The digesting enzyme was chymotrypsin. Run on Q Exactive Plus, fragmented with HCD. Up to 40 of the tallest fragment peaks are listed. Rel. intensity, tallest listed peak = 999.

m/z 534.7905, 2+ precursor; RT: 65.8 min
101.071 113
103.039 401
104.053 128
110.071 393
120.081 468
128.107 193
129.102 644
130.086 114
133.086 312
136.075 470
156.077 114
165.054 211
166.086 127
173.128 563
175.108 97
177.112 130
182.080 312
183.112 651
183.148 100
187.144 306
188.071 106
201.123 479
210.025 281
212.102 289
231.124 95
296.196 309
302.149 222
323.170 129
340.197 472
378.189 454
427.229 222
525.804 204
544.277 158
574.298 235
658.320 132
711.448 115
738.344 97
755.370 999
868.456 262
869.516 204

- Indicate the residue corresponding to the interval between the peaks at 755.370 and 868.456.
  That is a gap of 113.086, so it matches leucine or isoleucine (L/I) (residue mass 113.084).

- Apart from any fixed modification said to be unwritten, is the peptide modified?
  No modification to report.

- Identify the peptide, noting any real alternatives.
  VTLPNKSFY
ID confidence: confident, 99%

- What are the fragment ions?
  120.081 → F immonium
136.075 → Y immonium
173.128 → a2
182.080 → y1
183.112 → b2-H2O
201.123 → b2
212.102 → int PN
296.196 → b3-H2O
340.197 → int PNK
378.189 → y6²⁺
427.229 → int PNKS
544.277 → y4
574.298 → int PNKSF
658.320 → y5
738.344 → y6-NH3
755.370 → y6
868.456 → y7

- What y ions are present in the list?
  y1, y4, y5, y6 and y7.